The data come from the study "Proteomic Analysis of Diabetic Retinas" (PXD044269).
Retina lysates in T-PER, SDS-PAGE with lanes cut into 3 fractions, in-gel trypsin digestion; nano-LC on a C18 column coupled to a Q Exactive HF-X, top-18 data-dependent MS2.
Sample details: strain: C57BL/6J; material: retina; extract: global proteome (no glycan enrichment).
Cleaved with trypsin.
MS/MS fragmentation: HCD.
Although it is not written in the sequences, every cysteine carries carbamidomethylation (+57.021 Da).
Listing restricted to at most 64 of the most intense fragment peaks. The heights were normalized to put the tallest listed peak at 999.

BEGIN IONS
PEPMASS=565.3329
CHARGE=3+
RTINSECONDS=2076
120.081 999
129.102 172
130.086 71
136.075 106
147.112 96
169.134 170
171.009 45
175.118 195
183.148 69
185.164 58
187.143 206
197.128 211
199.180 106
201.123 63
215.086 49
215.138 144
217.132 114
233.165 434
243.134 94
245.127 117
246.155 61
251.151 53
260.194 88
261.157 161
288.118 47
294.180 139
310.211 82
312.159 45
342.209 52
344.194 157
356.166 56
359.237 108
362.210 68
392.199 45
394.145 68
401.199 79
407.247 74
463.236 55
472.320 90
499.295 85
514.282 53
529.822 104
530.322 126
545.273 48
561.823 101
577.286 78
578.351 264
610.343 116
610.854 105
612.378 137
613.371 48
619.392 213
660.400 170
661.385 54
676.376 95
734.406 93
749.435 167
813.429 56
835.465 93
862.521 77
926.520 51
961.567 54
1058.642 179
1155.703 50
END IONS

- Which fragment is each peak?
  120.081 is immonium F, 233.165 is a2, 578.351 is y10-CH4SO^2, 175.118 is y1, 1058.642 is y9-CH4SO, 749.435 is y6-CH4SO, 261.157 is b2, 344.194 is b3-H2O, 294.180 is internal-PPV, 612.378 is y5-CH4SO, 530.322 is y9-CH4SO^2 iso1, 610.343 is y10^2, 529.822 is y9-CH4SO^2, 561.823 is y9^2, 676.376 is y5, 499.295 is y4-CH4SO, 310.211 is internal-PVL, 862.521 is y7-CH4SO, 362.210 is b3, 813.429 is y6, 926.520 is y7

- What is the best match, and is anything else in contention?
  FLTLPPVLHLQLM[+15.9949]R - near certain

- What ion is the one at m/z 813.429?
  Identity of m/z 813.429: y6 - the last 6 residues (HLQLMR), charge 1+.

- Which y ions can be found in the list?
  y1, y5, y6, y7, y9 and y10.

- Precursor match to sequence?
  The calculated value is m/z 565.3322, and the resulting error is +1.2 ppm.